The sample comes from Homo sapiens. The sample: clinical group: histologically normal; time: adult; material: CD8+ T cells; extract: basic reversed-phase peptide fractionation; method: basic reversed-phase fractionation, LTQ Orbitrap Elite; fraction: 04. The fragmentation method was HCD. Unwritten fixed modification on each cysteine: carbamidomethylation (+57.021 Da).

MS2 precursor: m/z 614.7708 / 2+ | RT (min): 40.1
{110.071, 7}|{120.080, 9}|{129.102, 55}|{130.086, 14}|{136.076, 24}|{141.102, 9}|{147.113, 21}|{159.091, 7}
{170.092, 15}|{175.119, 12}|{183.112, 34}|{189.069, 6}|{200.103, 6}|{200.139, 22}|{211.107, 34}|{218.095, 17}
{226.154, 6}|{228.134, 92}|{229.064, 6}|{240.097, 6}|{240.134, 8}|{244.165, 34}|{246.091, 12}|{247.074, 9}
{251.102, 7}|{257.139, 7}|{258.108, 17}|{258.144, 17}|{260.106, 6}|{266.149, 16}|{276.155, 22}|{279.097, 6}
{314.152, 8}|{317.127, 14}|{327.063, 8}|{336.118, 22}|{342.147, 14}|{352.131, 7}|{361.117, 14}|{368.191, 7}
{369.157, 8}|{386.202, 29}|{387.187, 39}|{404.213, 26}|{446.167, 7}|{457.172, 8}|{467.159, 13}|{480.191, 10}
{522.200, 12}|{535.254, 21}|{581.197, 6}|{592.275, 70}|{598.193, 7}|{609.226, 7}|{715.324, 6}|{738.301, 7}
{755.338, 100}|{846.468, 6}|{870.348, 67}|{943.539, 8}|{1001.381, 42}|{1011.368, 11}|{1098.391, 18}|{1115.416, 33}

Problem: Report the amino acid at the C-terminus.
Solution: Lysine, i.e. K.

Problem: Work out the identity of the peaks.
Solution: y1 +K 147.113, y2 +E 276.155, y3 +Q 404.213, y4 +M 535.254, y5 +G 592.275, y6 +Y 755.338, b2 +IN 228.134, y1-H2O 129.102, y1-NH3 130.086, y2-H2O 258.144, y3-H2O 386.202, y3-NH3 387.187, b2-NH3 211.107, b3-NH3 342.147, b4-NH3 457.172, a2 200.139, GM internal 189.069, NM-CO internal 218.095, QE-H2O internal 240.097, NM internal 246.091, MD internal 247.074, DY-CO internal 251.102, QE internal 258.108, MQ internal 260.106, DY internal 279.097, GMQ internal 317.127, DYG internal 336.118, YGM internal 352.131, NMD internal 361.117, GMQE internal 446.167, MDYG internal 467.159, YGMQ internal 480.191, Imm-Y 136.076

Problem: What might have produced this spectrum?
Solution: INMDYGMQEK - very high, 99%

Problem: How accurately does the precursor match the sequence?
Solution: Compared with the calculated m/z (614.7705), the error amounts to +0.5 ppm.

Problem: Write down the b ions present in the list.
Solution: b2.